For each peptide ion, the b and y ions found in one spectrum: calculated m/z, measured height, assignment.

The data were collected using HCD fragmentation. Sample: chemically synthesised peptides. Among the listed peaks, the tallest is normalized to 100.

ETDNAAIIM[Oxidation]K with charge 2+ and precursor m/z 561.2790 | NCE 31
147.113 51 y1
231.098 24 b2
294.148 100 y2
346.124 4 b3
407.232 99 y3
460.167 3 b4
496.758 1 y9++
520.316 69 y4
531.205 9 b5
591.353 67 y5
602.242 4 b6
662.391 27 y6
715.326 1 b7
776.433 11 y7
891.460 23 y8
975.445 1 b9
992.508 1 y9

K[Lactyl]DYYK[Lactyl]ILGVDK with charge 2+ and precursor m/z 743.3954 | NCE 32
147.113 28 y1
262.140 57 y2
266.160 1 y5++
316.150 75 b2
361.208 15 y3
418.230 100 y4
421.700 4 b5++
422.761 1 y7++
479.214 83 b3
531.314 58 y5
585.824 3 y9++
642.277 16 b4
643.337 1 y10++
644.398 59 y6
842.393 8 b5
844.514 57 y7
955.477 12 b6
1007.577 48 y8
1068.561 4 b7
1170.641 23 y9
1285.667 32 y10

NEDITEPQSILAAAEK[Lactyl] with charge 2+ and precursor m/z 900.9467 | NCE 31
244.093 100 b2
348.177 15 y2
359.120 96 b3
472.204 12 b4
490.251 11 y4
561.288 36 y5
573.251 14 b5
674.372 23 y6
702.294 10 b6
1002.547 15 y9
1099.599 50 y10
1329.690 27 y12
1382.680 2 b13
1557.801 13 y14

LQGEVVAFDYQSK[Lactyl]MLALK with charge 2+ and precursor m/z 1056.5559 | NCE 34
147.113 50 y1
242.150 100 b2
260.197 30 y2
299.171 50 b3
331.234 38 y3
428.214 72 b4
444.318 34 y4
527.282 26 b5
575.359 36 y5
775.475 24 y6
862.507 40 y7
1153.629 28 y9
1268.656 41 y10
1415.724 37 y11
1486.761 61 y12
1585.829 43 y13
1684.898 14 y14

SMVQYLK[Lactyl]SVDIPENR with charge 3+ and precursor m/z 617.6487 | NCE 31
175.119 45 y1
219.080 20 b2
258.132 66 y4++
289.162 14 y2
318.148 6 b3
418.204 8 y3
446.207 13 b4
465.238 1 y8++
505.255 7 b8++
515.257 100 y4
565.296 4 y9++
609.270 8 b5
628.341 33 y5
703.370 5 y11++
717.371 3 b12++
722.354 7 b6
743.368 58 y6
767.399 1 y12++
842.437 28 y7
929.469 19 y8
1009.502 1 b8
1108.571 1 b9
1129.585 6 y9
1223.598 2 b10